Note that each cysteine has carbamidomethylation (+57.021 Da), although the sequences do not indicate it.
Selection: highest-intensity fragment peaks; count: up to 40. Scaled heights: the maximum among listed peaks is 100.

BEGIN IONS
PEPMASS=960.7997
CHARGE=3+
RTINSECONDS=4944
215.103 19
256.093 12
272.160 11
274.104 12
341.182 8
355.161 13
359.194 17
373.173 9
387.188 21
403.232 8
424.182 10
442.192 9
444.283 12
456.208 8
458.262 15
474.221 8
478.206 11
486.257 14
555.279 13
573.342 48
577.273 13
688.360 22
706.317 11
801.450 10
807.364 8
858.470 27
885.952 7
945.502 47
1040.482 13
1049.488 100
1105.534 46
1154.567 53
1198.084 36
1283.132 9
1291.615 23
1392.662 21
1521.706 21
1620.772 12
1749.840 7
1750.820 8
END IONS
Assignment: VDTGLSPLPGGHEVETWCSGLDGLVER (prob. 99%)
Mods: only the fixed ones; Formula: C124H194N34O43S; Mass error: +0.5 ppm; Intensity explained: 88%; Bonds covered: 17 of 26; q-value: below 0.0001; Organism: Ectocarpus siliculosus
Ion assignments: b2 (215.10); int. DTG-H2O (256.09); int. TGL (272.16); int. DTG (274.10); b4-H2O (355.16); int. TGLS (359.19); b4 (373.17); int. DTGL (387.19); y3 (403.23); a5 (458.26); int. PGGHE (478.21); b5 (486.26); b6-H2O (555.28); y5 (573.34); int. PGGHEV (577.27); y6 (688.36); y7 (801.45); y8 (858.47); y9 (945.50); b20++ (1040.48); y19++ (1049.49); y10 (1105.53); y21++ (1154.57); y22++ (1198.08); y24++ (1283.13); y11 (1291.62); y12 (1392.66); y13 (1521.71); y14 (1620.77)

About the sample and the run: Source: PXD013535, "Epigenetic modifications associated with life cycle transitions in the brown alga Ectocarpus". This sample is of Ectocarpus siliculosus origin. Recorded for this sample: strain: Ec32; material: histones from isolated nuclei; extract: acid-extracted histones, SDS-PAGE gel band, protease digest. Enzyme: trypsin. Fragmentation by HCD; spectra measured on Q Exactive HF-X.